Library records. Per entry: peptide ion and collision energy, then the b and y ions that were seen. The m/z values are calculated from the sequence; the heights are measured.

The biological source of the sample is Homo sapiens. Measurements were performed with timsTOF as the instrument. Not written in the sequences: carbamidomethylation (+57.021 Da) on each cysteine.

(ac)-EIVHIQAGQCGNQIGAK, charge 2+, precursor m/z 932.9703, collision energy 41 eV
388.255 784 y4+
516.314 413 y5+
521.272 723 b4+
634.356 999 b5+
687.378 723 y7+
762.414 465 b6+
833.452 258 b7+
847.409 525 y8+
890.473 500 b8+
975.468 534 y9+
1032.489 560 y10+
1103.526 396 y11+
1231.585 396 y12+
1344.669 310 y13+
1481.728 456 y14+

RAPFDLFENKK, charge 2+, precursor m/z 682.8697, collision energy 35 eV
228.146 502 b2+
275.208 263 y2+
389.251 548 y3+
472.267 668 b4+
518.293 542 y4+
587.294 999 b5+
665.362 685 y5+
700.378 634 b6+
778.446 936 y6+
847.446 599 b7+
976.489 919 b8+
1090.532 320 b9+
1137.594 263 y9+
1208.631 480 y10+
1218.627 337 b10+

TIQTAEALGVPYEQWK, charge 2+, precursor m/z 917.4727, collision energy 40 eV
333.192 225 y2+
343.198 291 b3+
444.245 629 b4+
590.293 312 y4+
644.325 175 b6+
715.362 408 b7+
753.357 425 y5+
828.446 325 b8+
850.409 999 y6+
885.468 495 b9+
949.478 233 y7+
984.536 191 b10+
1006.499 333 y8+
1119.583 708 y9+
1190.620 191 y10+
1244.652 183 b12+
1319.663 270 y11+
1373.695 225 b13+
1491.748 142 y13+

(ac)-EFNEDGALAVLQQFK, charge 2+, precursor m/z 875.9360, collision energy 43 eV
294.181 779 y2+
422.240 935 y3+
433.172 215 b3+
550.298 238 y4+
562.214 563 b4+
663.382 587 y5+
677.241 168 b5+
734.263 378 b6+
762.451 325 y6+
805.300 389 b7+
833.488 500 y7+
918.384 999 b8+
946.572 360 y8+
989.421 290 b9+
1017.609 494 y9+
1074.631 389 y10+
1088.490 250 b10+
1189.658 546 y11+
1318.700 244 y12+
1457.691 244 b13+

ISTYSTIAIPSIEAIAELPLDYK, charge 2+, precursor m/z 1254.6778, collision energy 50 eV
310.176 490 y2+
538.287 432 y4+
635.340 999 y5+
653.314 541 b6+
748.424 735 y6+
766.398 354 b7+
837.435 574 b8+
948.504 374 y8+
950.519 838 b9+
1047.572 297 b10+
1061.588 458 y9+
1132.625 174 y10+
1558.836 239 y14+
1560.852 509 b15+
1671.920 432 y15+

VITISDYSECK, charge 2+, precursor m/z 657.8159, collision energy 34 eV
213.160 222 b2+
307.143 113 y2+
314.207 349 b3+
427.292 59 b4+
436.186 98 y3+
514.324 45 b5+
523.218 202 y4+
629.350 119 b6+
686.281 435 y5+
801.308 171 y6+
888.340 999 y7+
1001.424 408 y8+
1102.472 694 y9+
1215.556 41 y10+

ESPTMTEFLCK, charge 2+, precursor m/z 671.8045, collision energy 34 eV
307.143 522 y2+
415.182 377 b4+
420.228 507 y3+
567.296 271 y4+
696.339 999 y5+
797.386 959 y6+
928.427 562 y7+
1029.474 522 y8+
1126.527 482 y9+

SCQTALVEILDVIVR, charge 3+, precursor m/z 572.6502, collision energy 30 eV
387.271 999 y3+
477.176 258 b4+
486.340 610 y4+
548.213 294 b5+
601.367 725 y5+
661.297 268 b6+
714.451 415 y6+
760.366 373 b7+
827.535 273 y7+
889.408 405 b8+
956.578 541 y8+
1002.492 273 b9+

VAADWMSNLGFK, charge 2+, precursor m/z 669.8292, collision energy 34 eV
294.181 134 y2+
351.203 285 y3+
357.177 169 b4+
464.287 171 y4+
543.256 147 b5+
578.330 262 y5+
665.362 999 y6+
674.297 277 b6+
796.402 677 y7+
875.372 84 b8+
982.482 270 y8+
988.456 117 b9+
1045.477 145 b10+
1097.508 402 y9+
1168.546 78 y10+
1239.583 128 y11+

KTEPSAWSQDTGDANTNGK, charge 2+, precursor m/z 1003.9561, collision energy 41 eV
318.177 999 y3+
359.193 846 b3+
604.305 756 y6+
614.314 792 b6+
1120.487 603 y11+
1130.511 801 b10+
1648.720 495 y16+

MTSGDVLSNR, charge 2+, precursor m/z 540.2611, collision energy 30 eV
233.095 418 b2+
289.162 87 y2+
320.127 196 b3+
376.194 237 y3+
377.149 139 b4+
489.278 674 y4+
492.176 148 b5+
588.346 414 y5+
591.244 152 b6+
703.373 125 y6+
704.328 129 b7+
760.395 231 y7+
847.427 999 y8+
905.403 117 b9+
948.474 300 y9+

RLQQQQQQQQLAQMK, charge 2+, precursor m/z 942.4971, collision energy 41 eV
398.251 891 b3+
406.212 518 y3+
477.249 999 y4+
526.310 397 b4+
590.333 903 y5+
718.392 782 y6+
782.427 842 b6+
910.485 349 b7+
1038.544 397 b8+
1294.661 819 b10+